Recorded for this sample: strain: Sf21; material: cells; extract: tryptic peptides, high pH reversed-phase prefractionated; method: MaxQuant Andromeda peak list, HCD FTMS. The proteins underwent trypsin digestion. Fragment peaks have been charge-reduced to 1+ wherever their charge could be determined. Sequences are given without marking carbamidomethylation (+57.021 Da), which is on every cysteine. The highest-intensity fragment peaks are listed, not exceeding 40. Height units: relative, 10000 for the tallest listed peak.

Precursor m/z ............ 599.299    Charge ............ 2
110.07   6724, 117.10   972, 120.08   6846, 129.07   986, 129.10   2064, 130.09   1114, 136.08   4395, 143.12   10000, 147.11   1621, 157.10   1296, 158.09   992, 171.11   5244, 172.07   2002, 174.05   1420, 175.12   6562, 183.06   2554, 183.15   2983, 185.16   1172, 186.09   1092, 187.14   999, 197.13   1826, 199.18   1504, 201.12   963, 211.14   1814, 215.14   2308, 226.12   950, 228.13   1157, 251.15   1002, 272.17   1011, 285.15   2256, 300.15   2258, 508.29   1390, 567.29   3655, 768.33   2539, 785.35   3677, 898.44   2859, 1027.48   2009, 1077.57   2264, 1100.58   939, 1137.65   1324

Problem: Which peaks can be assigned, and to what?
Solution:
y1 +R 175.12
y5 567.29
y6 +W[Dioxidation] 785.35
y7 +I 898.44
y8 +E 1027.48
b2 +GL 171.11
b3 +E 300.15
y1-NH3 158.09
y6-NH3 768.33
a2 143.12
imm. F 120.08

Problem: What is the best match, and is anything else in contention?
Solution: {"GLEIW[Dioxidation]GTFSR": "probable"}

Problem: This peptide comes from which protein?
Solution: AP complex subunit beta (LOC118274629, A0A9R0DTC6, Spodoptera frugiperda), residues 707 to 716 (other genes whose proteins hold it: 1).

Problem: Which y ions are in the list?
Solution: y1, y5, y6, y7 and y8.